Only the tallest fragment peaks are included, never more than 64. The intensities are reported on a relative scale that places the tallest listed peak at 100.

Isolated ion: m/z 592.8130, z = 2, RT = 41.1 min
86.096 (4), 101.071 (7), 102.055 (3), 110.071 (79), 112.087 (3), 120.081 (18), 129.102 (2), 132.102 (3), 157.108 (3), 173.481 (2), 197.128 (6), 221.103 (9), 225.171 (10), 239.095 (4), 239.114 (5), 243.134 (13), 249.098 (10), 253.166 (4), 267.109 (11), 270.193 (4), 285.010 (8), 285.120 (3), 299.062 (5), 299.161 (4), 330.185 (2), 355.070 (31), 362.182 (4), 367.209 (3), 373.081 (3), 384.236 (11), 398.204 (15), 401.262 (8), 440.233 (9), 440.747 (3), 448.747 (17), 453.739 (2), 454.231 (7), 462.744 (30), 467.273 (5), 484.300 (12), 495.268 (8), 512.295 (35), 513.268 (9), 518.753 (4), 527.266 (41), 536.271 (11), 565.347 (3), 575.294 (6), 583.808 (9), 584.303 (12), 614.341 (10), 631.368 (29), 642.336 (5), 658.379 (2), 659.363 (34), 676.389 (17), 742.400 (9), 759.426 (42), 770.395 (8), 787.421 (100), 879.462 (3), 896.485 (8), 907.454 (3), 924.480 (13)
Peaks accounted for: 132.102: y(1); 398.204: y(3); 270.193: b(2); 384.236: b(3); 512.295: b(4); 659.363: b(5); 330.185: b(5)²⁺; 787.421: b(6); 924.480: b(7); 462.744: b(7)²⁺; 527.266: b(8)²⁺; 243.134: y(2)-H2O; 253.166: b(2)-NH3; 367.209: b(3)-NH3; 495.268: b(4)-NH3; 642.336: b(5)-NH3; 770.395: b(6)-NH3; 907.454: b(7)-NH3; 453.739: b(7)-H2O²⁺; 454.231: b(7)-NH3²⁺; 518.753: b(8)-NH3²⁺; 484.300: a(4); 631.368: a(5); 759.426: a(6); 896.485: a(7); 583.808: prec-H2O²⁺; 584.303: prec-NH3²⁺; 239.114: internal-HE-CO; 249.098: internal-HE-H2O; 267.109: internal-HE; 86.096: L/I immonium; 101.071: Q immonium; 102.055: E immonium; 110.071: H immonium; 112.087: R-NH3 immonium; 120.081: F immonium
Candidate peptides:
#1 RLNQFQHEL	confident, 99%
PTMs: none; Theoretical neutral mass: 1183.6098 Da; Precursor error: +1.4 ppm; Share of listed intensity explained: 74%; Protein match: TANK-binding kinase 1-binding protein 1 (TBKBP1, A7MCY6)

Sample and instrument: Biological source: Homo sapiens. Recorded for this sample: run type: fraction series; strain: SK-N-MC expressing HLA-A*02:01; material: cells; health: Ewing sarcoma; treatment: interferon gamma; dose: 100 IU/mL; time: 24 h; extract: HLA class I peptides (bb7.2 immunoprecipitation); fraction: 7. The analysis was done without digesting the sample with a protease. Run on Orbitrap Fusion, fragmented with HCD.